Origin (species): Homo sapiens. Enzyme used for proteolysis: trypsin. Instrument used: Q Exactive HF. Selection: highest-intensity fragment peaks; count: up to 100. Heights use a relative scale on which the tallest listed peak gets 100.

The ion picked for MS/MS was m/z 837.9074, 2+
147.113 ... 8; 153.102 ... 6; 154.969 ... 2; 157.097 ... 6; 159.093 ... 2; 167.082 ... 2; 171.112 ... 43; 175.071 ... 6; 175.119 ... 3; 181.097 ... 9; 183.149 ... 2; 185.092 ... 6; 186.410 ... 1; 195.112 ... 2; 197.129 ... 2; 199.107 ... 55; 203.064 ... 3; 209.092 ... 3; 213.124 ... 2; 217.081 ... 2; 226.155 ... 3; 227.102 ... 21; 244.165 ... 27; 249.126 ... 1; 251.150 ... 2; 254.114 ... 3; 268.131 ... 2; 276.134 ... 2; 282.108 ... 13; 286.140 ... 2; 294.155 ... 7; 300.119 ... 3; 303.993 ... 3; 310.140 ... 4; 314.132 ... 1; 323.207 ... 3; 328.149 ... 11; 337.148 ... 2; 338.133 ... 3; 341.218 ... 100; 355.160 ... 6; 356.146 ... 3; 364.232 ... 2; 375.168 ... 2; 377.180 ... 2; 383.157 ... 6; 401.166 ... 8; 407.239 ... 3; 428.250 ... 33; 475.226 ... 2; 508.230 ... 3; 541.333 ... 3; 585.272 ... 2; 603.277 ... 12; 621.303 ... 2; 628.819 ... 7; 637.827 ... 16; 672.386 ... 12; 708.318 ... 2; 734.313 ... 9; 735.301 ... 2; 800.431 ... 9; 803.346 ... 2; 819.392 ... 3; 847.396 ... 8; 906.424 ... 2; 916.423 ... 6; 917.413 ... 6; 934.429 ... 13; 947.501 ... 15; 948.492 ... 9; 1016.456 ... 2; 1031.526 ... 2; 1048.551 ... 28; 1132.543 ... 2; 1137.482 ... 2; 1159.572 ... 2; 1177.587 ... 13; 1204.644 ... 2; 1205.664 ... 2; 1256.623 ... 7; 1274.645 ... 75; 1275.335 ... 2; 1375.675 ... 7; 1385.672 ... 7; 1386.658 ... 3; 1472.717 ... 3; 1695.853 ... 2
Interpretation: DSPTPETFQMLSPPK (0.99)
Mods: none; Chemical formula: C74H115N17O25S; Theoretical neutral mass: 1673.7971 Da; Explained intensity: 78%; Cleavages seen: 12 of 14; Measured neutral mass: 1673.800 Da; Residues the ladder does not order: D1-S2, Q9-M10
Peak identities: y1 = 147.113, internal-SP-CO = 157.097, internal-SP-H2O = 167.082, internal-PT-CO = 171.112, a2 = 175.071, internal-PT-H2O = 181.097, internal-SP = 185.092, internal-PP = 195.112, internal-PT = 199.107, b2 = 203.064, internal-PE-H2O = 209.092, y2-H2O = 226.155, internal-PE = 227.102, y2 = 244.165, internal-SPT-H2O = 268.131, internal-FQ = 276.134, b3-H2O = 282.108, internal-SPT = 286.140, b3 = 300.119, internal-TPE-H2O = 310.140, y3-H2O = 323.207, internal-TPE = 328.149, y3 = 341.218, internal-TFQ = 377.180, b4-H2O = 383.157, b4 = 401.166, y4 = 428.250, y5 = 541.333, internal-PETFQ = 603.277, y11-H2O++ = 628.819, y11++ = 637.827, internal-PETFQM = 734.313, y7 = 800.431, y8 = 947.501, y9-NH3 = 1031.526, y9 = 1048.551, y10-H2O = 1159.572, y10 = 1177.587, y11-H2O = 1256.623, y11 = 1274.645, y12 = 1375.675